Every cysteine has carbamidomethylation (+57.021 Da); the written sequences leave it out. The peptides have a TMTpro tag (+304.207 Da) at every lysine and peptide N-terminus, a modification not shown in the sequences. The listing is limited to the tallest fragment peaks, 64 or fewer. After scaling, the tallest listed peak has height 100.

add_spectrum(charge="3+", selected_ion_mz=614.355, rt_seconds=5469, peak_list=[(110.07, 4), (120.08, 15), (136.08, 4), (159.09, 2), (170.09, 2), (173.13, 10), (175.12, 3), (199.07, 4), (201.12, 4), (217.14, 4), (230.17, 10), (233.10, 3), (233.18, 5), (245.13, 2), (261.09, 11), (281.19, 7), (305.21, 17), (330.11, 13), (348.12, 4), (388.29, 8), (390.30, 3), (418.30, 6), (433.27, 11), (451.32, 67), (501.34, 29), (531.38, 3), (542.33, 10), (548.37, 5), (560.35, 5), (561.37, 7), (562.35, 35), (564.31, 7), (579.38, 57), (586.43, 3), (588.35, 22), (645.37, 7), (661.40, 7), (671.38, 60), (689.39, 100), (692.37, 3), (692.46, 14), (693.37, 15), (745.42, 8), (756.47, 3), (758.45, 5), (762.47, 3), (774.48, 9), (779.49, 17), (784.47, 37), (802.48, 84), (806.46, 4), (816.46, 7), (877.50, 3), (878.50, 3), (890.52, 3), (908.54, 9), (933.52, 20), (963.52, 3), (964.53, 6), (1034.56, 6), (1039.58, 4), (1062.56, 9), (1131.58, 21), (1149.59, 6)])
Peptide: PWTIMESLQK, firm, 99%
Modified residues: only the fixed ones
Calculated monoisotopic mass: 1840.0414 Da
Share of listed intensity explained: 77%
Bond coverage: 8 of 9
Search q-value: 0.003
Measured neutral mass: 1840.043 Da
Fragment matches:
- 159.09: Imm-W
- 173.13: internal SL-CO
- 201.12: internal SL
- 217.14: internal IM-CO
- 233.10: internal ME-CO
- 245.13: internal IM
- 261.09: internal ME
- 305.21: whole tag
- 330.11: internal MES-H2O
- 348.12: internal MES
- 451.32: y1
- 560.35: a2
- 561.37: y2-H2O
- 562.35: y2-NH3
- 579.38: y2
- 588.35: b2
- 661.40: a3
- 671.38: b3-H2O
- 689.39: b3
- 692.46: y3
- 762.47: y4-NH3
- 774.48: a4
- 779.49: y4
- 784.47: b4-H2O
- 802.48: b4
- 890.52: y5-H2O
- 908.54: y5
- 933.52: b5
- 1034.56: a6
- 1039.58: y6
- 1062.56: b6
- 1131.58: b7-H2O
- 1149.59: b7

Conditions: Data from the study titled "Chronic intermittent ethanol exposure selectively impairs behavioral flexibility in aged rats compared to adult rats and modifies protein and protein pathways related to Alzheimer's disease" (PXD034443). Organism of origin: Rattus norvegicus. Sample conditions: material: hippocampus; time: young adult (8 weeks old at start); tmt mix: ethanol gavage and water gavage rats; fraction: 21. The proteins underwent trypsin digestion. Analysis was carried out on Q Exactive HF.